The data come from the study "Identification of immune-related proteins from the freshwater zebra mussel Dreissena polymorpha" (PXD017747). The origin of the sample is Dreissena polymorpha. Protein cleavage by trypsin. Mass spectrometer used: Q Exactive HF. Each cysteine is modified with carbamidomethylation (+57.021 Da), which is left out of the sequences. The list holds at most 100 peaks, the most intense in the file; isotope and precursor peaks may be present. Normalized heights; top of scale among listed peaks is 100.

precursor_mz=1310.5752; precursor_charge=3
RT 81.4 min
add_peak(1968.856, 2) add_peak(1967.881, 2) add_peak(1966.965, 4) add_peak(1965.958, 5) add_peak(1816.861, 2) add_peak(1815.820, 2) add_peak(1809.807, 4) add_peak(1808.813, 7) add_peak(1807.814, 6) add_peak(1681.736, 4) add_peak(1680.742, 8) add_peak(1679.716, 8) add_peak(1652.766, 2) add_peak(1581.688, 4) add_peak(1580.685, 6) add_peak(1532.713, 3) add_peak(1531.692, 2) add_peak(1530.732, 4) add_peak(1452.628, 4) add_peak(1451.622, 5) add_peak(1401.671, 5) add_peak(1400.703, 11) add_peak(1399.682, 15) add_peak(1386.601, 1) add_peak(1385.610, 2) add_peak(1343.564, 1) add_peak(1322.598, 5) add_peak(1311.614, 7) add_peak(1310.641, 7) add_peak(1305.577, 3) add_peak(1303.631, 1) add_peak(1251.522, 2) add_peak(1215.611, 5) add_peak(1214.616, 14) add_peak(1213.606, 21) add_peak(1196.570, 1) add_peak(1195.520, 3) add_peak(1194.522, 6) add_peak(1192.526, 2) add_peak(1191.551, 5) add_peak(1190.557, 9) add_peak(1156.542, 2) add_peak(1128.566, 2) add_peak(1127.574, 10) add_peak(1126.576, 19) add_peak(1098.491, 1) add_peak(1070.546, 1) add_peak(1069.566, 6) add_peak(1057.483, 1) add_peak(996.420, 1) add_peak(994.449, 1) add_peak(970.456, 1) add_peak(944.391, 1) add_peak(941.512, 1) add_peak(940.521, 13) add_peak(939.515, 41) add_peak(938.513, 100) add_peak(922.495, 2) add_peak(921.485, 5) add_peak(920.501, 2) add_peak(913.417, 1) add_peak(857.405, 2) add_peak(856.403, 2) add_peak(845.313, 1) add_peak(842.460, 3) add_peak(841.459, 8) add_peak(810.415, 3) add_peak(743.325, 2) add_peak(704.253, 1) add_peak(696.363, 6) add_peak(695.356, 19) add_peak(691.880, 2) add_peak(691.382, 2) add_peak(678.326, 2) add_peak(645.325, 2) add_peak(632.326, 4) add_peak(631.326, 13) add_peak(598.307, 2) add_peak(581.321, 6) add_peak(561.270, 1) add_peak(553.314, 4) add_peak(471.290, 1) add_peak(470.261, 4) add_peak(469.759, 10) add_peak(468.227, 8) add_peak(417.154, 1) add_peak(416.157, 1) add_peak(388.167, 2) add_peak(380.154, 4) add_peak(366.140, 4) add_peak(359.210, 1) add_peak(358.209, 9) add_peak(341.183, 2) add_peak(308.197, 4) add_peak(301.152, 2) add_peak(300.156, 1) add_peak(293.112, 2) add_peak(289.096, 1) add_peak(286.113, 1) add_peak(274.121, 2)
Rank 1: FTCDTGYVLHGAEEVQCFGNNMWSGMPPICINPK
Confidence in the match: near certain
Formula: C171H253N45O52S5 | Calculated mass: 3928.7140 Da | Precursor mass error: -2.6 ppm | Explained intensity: 75% | Bonds covered: 21 of 33 | Neutral mass: 3928.704 Da
Ion assignments:
* 358.209 = y3
* 471.290 = y4
* 631.326 = y5
* 841.459 = y7
* 938.513 = y8
* 469.759 = y8^2
* 1069.566 = y9
* 1126.576 = y10
* 1213.606 = y11
* 1399.682 = y12
* 1530.732 = y13
* 1815.820 = y16
* 845.313 = b7
* 944.391 = b8
* 1057.483 = b9
* 1194.522 = b10
* 1251.522 = b11
* 1322.598 = b12
* 1451.622 = b13
* 1580.685 = b14
* 1679.716 = b15
* 1807.814 = b16
* 341.183 = y3-NH3
* 921.485 = y8-NH3
* 1196.570 = y11-NH3
* 598.307 = y11-H2O^2
* 274.121 = int. WS
* 286.113 = int. GNN
* 289.096 = int. QC
* 308.197 = int. PPI
* 388.167 = int. VQC
* 417.154 = int. GNNM
* 468.227 = int. PPIC
* 695.356 = int. PPICIN
* 359.210 = y3 iso1
* 470.261 = y8^2 iso1
* 632.326 = y5 iso1
* 696.363 = int. PPICIN iso1
* 842.460 = y7 iso1
* 922.495 = y8-NH3 iso1
* 939.515 = y8 iso1
* 940.521 = y8 iso2
* 1127.574 = y10 iso1
* 1195.520 = b10 iso1
* 1214.616 = y11 iso1
* 1215.611 = y11 iso2
* 1452.628 = b13 iso1
* 1581.688 = b14 iso1
* 1808.813 = b16 iso1
* 1809.807 = b16 iso2